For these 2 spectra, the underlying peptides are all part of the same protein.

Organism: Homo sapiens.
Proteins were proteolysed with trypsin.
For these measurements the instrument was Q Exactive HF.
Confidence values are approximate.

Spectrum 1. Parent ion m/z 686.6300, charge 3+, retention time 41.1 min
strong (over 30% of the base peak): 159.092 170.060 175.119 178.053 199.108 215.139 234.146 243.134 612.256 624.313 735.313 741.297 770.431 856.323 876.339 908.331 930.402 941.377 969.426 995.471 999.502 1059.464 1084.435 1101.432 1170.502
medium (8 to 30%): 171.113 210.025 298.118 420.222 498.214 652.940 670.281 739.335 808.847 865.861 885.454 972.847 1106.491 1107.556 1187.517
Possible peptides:
- TPENFPC(cam)KN(deam)LDENYC(cam)R (98%)
Peak annotations: 735.313 y11^2, 856.323 y6, 741.297 y5, 175.119 y1, 1084.435 y8, 612.256 y4, 199.108 b2, 298.118 y4-17^2, 171.113 a2, 808.847 y12^2, 498.214 y3, 865.861 y13^2

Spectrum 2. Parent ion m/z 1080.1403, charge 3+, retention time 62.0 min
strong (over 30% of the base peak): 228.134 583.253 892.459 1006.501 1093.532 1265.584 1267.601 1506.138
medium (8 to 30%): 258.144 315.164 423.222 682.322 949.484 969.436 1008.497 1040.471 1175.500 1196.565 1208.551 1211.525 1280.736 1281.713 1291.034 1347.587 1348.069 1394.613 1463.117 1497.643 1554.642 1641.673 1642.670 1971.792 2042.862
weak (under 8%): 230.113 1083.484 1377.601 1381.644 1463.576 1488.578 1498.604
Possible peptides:
- VQSTELC(cam)AGHLAGGTDSC(cam)Q(deam)GDSGGPLVC(cam)FEK (99%)
Peak annotations: 583.253 y4, 228.134 b2, 1265.584 y12, 1093.532 y10, 1267.601 b12, 1006.501 y9, 892.459 y7, 1506.138 y29^2, 682.322 y5, 949.484 y8, 1208.551 y11, 423.222 y3, 1394.613 y13, 1642.670 y15 isotope, 1641.673 y15, 315.164 b3, 1347.587 y26^2, 1291.034 y25^2, 1971.792 y19, 1554.642 y14, 258.144 y2-18, 1196.565 b11, 1497.643 y29-17^2, 1175.500 y23^2, 2042.862 y20, 1083.484 b10, 1377.601 y13-17, 1381.644 b14

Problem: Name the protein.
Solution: Plasminogen (PLG, P00747).

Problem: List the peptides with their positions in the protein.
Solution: TPENFPCKNLDENYCR (310-325), VQSTELCAGHLAGGTDSCQGDSGGPLVCFEK (739-769).

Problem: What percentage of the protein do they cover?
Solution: Residue count: 47 covered of 810 total (6%).